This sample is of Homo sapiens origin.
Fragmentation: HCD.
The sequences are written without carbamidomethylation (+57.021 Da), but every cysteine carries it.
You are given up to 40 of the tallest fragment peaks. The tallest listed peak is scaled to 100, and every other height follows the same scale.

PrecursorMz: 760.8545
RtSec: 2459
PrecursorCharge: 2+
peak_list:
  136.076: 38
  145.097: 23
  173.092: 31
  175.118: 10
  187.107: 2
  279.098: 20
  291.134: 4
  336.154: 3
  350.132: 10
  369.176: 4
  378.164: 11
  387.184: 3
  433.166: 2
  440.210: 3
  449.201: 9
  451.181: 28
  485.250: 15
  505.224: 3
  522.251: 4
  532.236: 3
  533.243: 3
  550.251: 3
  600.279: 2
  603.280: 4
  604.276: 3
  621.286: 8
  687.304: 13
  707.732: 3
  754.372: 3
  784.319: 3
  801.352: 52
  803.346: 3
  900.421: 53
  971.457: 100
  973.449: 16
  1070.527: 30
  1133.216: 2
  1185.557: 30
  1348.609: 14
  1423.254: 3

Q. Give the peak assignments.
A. 175.118 y1 +R | 485.250 y3 +FY | 600.279 y4 +D | 687.304 y5 +S | 801.352 y6 +N | 900.421 y7 +V | 971.457 y8 +A | 1070.527 y9 +V | 1185.557 y10 +D | 1348.609 y11 +Y | 173.092 b2 +TA | 336.154 b3 +Y | 451.181 b4 +D | 550.251 b5 +V | 621.286 b6 +A | 784.319 y6-NH3 | 433.166 b4-H2O | 532.236 b5-H2O | 603.280 b6-H2O | 145.097 a2 | 279.098 int YD | 350.132 int AYD | 378.164 int YDV | 449.201 int AYDV | 136.076 immonium Y

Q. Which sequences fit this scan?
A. TAYDVAVNSDFYR - secure, 99%

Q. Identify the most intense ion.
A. That peak, m/z 971.457, is y8: the last 8 residues (AVNSDFYR), charge 1+.

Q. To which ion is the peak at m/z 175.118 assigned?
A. At m/z 175.118 the ion is y1, which denotes the last residue (R), charge 1+.

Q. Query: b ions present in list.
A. b2, b3, b4, b5 and b6.

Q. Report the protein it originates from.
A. PIH1 domain-containing protein 1 (PIH1D1, Q9NWS0), residues 118 to 130.